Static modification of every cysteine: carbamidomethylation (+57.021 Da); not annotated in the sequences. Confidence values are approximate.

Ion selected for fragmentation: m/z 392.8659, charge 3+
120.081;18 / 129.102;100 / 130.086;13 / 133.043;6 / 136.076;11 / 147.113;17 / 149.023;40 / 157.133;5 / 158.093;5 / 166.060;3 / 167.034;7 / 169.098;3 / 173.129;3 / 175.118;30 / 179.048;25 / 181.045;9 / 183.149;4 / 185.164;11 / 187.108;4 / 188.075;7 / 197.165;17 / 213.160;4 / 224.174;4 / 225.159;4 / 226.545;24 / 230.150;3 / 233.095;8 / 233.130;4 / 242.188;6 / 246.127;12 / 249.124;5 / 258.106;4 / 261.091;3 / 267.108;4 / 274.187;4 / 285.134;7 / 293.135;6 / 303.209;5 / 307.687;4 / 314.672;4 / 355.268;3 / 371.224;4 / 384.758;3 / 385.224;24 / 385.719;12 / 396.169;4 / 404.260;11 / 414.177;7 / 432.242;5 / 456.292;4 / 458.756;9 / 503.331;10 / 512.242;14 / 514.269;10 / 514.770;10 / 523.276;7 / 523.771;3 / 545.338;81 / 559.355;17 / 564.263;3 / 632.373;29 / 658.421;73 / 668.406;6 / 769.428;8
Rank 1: MEFHEVTKR
Match confidence: secure
Monoisotopic mass: 1175.5757 Da | Error: +0.1 ppm | Backbone bonds with an ion: 8 of 8 | Protein match: Reverse gyrase (rgy, A0ABX5QV74) | Observed mass: 1175.576 Da
Labelled peaks:
120.081;18 imm. F / 129.102;100 ? / 130.086;13 ? / 133.043;6 ? / 136.076;11 ? / 147.113;17 ? / 149.023;40 ? / 157.133;5 ? / 158.093;5 y1-NH3 / 166.060;3 ? / 167.034;7 ? / 169.098;3 ? / 173.129;3 ? / 175.118;30 y1 / 179.048;25 ? / 181.045;9 ? / 183.149;4 ? / 185.164;11 ? / 187.108;4 ? / 188.075;7 ? / 197.165;17 ? / 213.160;4 ? / 224.174;4 ? / 225.159;4 ? / 226.545;24 ? / 230.150;3 ? / 233.095;8 a2 / 233.130;4 ? / 242.188;6 ? / 246.127;12 ? / 249.124;5 ? / 258.106;4 ? / 261.091;3 b2 / 267.108;4 ? / 274.187;4 ? / 285.134;7 ? / 293.135;6 ? / 303.209;5 y2 / 307.687;4 y5-H2O++ / 314.672;4 ? / 355.268;3 ? / 371.224;4 ? / 384.758;3 ? / 385.224;24 y6++ / 385.719;12 ? / 396.169;4 internal EFH-H2O / 404.260;11 y3 / 414.177;7 internal EFH / 432.242;5 ? / 456.292;4 ? / 458.756;9 y7++ / 503.331;10 y4 / 512.242;14 ? / 514.269;10 y8-H2O++ / 514.770;10 y8-NH3++ / 523.276;7 y8++ / 523.771;3 ? / 545.338;81 ? / 559.355;17 ? / 564.263;3 ? / 632.373;29 y5 / 658.421;73 ? / 668.406;6 ? / 769.428;8 y6

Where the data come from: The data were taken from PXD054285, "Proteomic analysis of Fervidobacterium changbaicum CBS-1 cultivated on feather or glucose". This sample is of Fervidobacterium changbaicum origin. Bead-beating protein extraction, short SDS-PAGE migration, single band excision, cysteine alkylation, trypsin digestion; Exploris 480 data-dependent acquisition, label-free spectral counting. The sample: strain: CBS-1; genome: CP026721. The digesting enzyme was trypsin. For these measurements the instrument was Orbitrap Exploris 480.